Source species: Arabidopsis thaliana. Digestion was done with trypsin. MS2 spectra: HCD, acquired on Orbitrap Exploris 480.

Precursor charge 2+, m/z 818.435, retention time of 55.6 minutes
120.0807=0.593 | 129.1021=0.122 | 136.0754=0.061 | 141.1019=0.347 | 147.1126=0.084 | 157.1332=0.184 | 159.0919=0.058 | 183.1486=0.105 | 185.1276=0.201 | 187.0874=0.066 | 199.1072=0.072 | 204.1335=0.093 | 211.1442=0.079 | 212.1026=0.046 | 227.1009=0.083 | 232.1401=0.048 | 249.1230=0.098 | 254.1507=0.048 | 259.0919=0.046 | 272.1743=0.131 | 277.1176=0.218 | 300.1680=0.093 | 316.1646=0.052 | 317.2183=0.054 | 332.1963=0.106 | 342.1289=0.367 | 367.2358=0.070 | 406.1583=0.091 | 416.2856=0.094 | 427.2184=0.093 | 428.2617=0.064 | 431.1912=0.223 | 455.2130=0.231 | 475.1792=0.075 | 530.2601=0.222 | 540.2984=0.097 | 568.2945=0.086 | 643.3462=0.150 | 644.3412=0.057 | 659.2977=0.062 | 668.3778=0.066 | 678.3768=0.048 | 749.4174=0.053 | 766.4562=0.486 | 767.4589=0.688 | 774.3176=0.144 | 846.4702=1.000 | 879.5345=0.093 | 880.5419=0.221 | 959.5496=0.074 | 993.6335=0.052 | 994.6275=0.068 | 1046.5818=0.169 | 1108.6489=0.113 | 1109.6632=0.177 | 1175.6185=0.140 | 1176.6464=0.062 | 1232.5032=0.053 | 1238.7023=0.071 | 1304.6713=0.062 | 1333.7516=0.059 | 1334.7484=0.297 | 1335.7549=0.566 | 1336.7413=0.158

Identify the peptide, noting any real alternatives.
ALFEESIPAFDVLGK, 99%

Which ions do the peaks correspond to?
* 120.0807 = F immonium
* 129.1021 = y1-H2O
* 147.1126 = y1
* 157.1332 = a2
* 185.1276 = b2
* 204.1335 = y2
* 316.1646 = int PAF
* 317.2183 = y3
* 332.1963 = b3
* 406.1583 = int FEE
* 416.2856 = y4
* 427.2184 = int ESIP
* 431.1912 = int PAFD
* 530.2601 = int PAFDV
* 643.3462 = int PAFDVL
* 659.2977 = b6-H2O
* 678.3768 = y6
* 749.4174 = y7
* 846.4702 = y8
* 959.5496 = y9
* 1046.5818 = y10
* 1175.6185 = y11
* 1304.6713 = y12

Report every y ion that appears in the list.
y1, y2, y3, y4, y6, y7, y8, y9, y10, y11 and y12.